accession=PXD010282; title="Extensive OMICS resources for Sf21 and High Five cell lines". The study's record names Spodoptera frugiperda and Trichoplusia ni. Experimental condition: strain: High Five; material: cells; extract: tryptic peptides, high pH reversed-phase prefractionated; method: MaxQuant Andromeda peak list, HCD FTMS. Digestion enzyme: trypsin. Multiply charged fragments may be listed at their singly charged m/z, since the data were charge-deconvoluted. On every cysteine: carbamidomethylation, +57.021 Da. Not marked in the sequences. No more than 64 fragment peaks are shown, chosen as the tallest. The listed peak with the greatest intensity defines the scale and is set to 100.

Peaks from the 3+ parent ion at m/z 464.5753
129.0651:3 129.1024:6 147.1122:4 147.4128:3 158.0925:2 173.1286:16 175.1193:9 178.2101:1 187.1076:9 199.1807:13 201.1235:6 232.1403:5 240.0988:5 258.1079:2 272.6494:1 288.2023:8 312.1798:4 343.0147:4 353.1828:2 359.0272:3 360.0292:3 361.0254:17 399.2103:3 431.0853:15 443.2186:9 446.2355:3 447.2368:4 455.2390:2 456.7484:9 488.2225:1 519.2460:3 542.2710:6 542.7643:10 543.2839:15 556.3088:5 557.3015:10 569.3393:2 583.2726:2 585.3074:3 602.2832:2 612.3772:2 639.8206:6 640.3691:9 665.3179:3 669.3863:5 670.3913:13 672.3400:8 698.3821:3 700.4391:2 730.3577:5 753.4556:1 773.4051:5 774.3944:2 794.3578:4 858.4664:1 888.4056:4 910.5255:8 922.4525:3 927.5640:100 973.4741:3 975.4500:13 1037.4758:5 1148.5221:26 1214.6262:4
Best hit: IIQDKEEEM(+15.99)LK (90%)
Mods: oxidation on M9
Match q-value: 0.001
From protein: Adenylyltransferase and sulfurtransferase MOCS3 isoform X1 (LOC113508935, A0A7E5X5B7)
Protein's organism: Trichoplusia ni
Fragment ions:
- 1148.52: y9-NH3
- 199.18: a2
- 129.10: y1-H2O
- 639.82: y10²⁺
- 730.36: y6-CH4SO
- 1037.48: y8
- 1214.63: y10-CH4SO
- 147.11: y1
- 794.36: y6
- 519.25: y8²⁺
- 922.45: y7
- 665.32: y5
- 583.27: y9²⁺